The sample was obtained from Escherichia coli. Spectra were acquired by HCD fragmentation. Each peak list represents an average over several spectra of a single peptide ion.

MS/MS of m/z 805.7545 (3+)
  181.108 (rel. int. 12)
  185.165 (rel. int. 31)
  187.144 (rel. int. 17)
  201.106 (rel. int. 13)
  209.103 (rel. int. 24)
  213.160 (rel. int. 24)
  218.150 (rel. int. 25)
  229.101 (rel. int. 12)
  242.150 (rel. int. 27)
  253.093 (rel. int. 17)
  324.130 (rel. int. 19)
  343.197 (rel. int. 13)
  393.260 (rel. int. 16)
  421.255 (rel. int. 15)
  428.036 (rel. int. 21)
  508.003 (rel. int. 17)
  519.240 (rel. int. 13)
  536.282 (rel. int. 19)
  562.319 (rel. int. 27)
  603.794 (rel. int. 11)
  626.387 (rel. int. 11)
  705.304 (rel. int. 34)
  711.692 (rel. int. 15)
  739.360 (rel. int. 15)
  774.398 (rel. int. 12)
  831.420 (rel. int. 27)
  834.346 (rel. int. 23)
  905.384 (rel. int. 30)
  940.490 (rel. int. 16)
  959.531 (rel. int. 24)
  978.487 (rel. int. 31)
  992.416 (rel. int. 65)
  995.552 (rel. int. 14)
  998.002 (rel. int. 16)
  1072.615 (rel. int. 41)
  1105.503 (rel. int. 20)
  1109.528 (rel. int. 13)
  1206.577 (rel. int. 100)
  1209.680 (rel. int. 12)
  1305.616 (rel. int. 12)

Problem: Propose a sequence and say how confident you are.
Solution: LVAHDGPVLGLHPMFGPDSGSLAK (prob. 0.99)

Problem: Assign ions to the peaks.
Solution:
1206.577,y12
1072.615,b11
185.165,a2
978.487,y10
831.420,y9
562.319,y6
218.150,y2
213.160,b2
209.103,int AH
959.531,b10
536.282,b5
324.130,int AHD
253.093,int HD
998.002,y20²⁺
940.490,y19²⁺
393.260,a4
421.255,b4
201.106,int PM-CO
1109.528,y11
181.108,int AH-CO
774.398,y8
1209.680,b12
229.101,int PM
603.794,y12²⁺

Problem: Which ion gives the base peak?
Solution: The ion at m/z 1206.577 is y12, corresponding to the last 12 residues (PMFGPDSGSLAK), charge 1+.

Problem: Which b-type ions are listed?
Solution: b2, b4, b5, b10, b11 and b12.

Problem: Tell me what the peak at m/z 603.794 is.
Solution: Peak m/z 603.794 -> y12²⁺: the last 12 residues (PMFGPDSGSLAK), charge 2+.